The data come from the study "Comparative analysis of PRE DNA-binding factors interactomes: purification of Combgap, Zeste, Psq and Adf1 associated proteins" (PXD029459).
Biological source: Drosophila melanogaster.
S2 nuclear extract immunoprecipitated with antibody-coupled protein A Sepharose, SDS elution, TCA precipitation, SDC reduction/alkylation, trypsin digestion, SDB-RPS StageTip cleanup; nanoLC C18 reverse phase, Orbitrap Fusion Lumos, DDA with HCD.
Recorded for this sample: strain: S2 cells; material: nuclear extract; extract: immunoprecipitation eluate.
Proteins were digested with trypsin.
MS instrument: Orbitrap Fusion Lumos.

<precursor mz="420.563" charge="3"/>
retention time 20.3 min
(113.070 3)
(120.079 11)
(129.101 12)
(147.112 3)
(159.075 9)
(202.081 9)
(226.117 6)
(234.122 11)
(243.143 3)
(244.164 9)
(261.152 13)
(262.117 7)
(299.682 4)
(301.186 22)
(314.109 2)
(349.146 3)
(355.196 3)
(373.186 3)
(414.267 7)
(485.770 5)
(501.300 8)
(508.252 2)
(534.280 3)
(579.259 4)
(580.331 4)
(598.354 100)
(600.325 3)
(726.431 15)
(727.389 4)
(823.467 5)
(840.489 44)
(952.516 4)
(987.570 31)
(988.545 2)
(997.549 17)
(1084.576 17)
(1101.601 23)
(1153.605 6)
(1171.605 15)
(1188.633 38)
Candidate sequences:
1. ASNFNKPSIGPK - 99%
Modifications: none
Chemical formula: C56H90N16O17
Matched intensity: 75%
Bond coverage: 9 of 11
From protein: Transgelin (Chd64, Q9VZI1)
Residues: 133-144
Neutral mass: 1258.667 Da
What each peak is: 120.079 immonium F, 129.101 y1-18, 147.112 y1, 159.075 b2, 202.081 SN internal, 234.122 NF-28 internal, 243.143 NK internal, 244.164 y2, 262.117 NF internal, 299.682 y6^2+, 301.186 y3, 349.146 SNF internal, 355.196 PSIG internal, 414.267 y4, 485.770 y9-17^2+, 501.300 y5, 598.354 y6, 823.467 y8-17, 840.489 y8, 1084.576 y10-17, 1101.601 y10, 1171.605 y11-17, 1188.633 y11